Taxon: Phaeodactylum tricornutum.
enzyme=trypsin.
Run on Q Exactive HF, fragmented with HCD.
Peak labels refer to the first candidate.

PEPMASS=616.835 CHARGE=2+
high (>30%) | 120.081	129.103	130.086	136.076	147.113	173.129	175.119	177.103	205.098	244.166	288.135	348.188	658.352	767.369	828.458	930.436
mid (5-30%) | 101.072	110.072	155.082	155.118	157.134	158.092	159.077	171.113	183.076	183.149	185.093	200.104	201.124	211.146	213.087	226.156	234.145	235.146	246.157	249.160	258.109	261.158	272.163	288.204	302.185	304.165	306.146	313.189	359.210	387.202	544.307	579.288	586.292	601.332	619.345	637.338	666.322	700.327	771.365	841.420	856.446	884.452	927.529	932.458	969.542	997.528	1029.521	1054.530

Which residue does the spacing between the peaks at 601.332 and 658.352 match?
A residue mass of 57.021, that of glycine (G), matches the observed gap of 57.020.

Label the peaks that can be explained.
147.113 (y(1)), 348.188 (y(4)), 544.307 (y(6)), 601.332 (y(7)), 658.352 (y(8)), 828.458 (y(10)), 927.529 (y(11)), 205.098 (b(2)), 306.146 (b(3)), 129.103 (y(1)-H2O), 130.086 (y(1)-NH3), 288.135 (b(3)-H2O), 387.202 (b(4)-H2O), 177.103 (a(2)), 155.082 (GP internal), 171.113 (GI internal), 173.129 (TV-CO internal), 201.124 (TV internal), 120.081 (immonium F)

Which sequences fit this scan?
1. GFTVGIGGPVGSGK, 99%

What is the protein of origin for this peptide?
CobW/HypB/UreG nucleotide-binding domain-containing protein (PTTT1_LOCUS42062, A0A8J9X6V8), residues 7 to 20.

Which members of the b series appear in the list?
b2 and b3.

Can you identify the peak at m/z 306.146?
You are looking at b(3) at m/z 306.146, which corresponds to the first 3 residues (GFT), charge 1+.

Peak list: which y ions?
y1, y4, y6, y7, y8, y10 and y11.